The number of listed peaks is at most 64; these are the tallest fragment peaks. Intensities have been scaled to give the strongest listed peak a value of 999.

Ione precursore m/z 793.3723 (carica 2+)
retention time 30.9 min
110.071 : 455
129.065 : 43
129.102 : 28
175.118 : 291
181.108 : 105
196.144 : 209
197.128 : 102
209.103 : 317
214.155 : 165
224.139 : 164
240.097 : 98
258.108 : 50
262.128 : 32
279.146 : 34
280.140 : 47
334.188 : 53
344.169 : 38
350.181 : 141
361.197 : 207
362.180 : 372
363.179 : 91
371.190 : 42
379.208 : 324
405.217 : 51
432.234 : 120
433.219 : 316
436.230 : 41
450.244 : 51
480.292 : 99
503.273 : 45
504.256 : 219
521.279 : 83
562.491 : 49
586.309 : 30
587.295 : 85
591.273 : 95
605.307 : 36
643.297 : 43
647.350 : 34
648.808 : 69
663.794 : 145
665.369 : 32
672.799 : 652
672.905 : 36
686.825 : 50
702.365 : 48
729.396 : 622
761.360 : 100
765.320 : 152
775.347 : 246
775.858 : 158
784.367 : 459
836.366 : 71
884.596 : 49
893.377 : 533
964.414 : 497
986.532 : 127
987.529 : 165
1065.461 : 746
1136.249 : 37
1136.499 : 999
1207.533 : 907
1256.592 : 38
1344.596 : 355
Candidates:
1) QIHAATAGAC[Propionamide]GETER, likely
Precursor neutral mass: 1584.730 Da
Fragment annotation: y1 175.12; y5 591.27; y6 765.32; y8 893.38; y9 964.41; y10 1065.46; y11 1136.50; y12 1207.53; y13 1344.60; y13^2+ 672.80; b3 379.21; b4 450.24; b5 521.28; y13-18^2+ 663.79; b2-18 224.14; b3-18 361.20; b3-17 362.18; b4-18 432.23; b4-17 433.22; b5-18 503.27; b5-17 504.26; b6-17 605.31; a2 214.16; prec-18^2+ 784.37; internal AG 129.07; internal HA-28 181.11; internal HA 209.10; internal HAA 280.14; immonium H 110.07

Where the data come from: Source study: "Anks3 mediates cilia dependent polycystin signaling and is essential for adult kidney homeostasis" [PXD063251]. The sample was taken from Mus musculus. The sample: strain: Pkd1 flox/flox; Pax8rtTA; TetOCre; material: primary kidney cell culture; extract: anti-Anks3 immunoprecipitate, 75 kDa gel band. Protein cleavage by trypsin. Mass spectrometer used: Q Exactive Plus.